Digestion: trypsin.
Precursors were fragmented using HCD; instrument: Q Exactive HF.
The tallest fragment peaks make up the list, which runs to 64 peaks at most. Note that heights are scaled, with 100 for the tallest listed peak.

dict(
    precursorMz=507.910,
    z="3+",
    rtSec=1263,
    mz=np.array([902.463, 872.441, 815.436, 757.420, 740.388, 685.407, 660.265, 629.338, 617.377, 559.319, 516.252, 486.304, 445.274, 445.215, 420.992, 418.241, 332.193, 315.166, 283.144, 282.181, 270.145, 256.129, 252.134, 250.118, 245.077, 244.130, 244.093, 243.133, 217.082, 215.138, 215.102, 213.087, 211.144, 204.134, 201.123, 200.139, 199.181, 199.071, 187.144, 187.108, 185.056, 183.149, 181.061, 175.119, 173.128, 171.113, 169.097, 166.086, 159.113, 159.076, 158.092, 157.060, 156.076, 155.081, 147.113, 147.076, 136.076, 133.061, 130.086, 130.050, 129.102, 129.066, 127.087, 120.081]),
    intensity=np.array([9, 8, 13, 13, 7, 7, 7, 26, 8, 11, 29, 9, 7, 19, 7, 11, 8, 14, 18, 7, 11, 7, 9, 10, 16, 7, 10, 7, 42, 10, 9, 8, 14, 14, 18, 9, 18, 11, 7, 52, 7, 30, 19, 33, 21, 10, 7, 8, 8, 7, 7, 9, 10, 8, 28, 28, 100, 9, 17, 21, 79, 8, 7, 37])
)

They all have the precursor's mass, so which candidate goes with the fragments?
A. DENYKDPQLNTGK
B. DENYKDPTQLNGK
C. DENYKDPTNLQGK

It's C: DENYKDPTNLQGK.

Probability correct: 0.99
Assignments: 136.076 -> immonium Y, 129.102 -> y_1-H2O, 187.108 -> y_2-NH3, 217.082 -> a_2, 147.113 -> y_1, 130.086 -> y_1-NH3, 245.077 -> b_2, 315.166 -> y_3-NH3, 204.134 -> y_2, 757.420 -> y_7, 559.319 -> y_5, 872.441 -> y_8, 332.193 -> y_3, 740.388 -> y_7-NH3, 445.274 -> y_4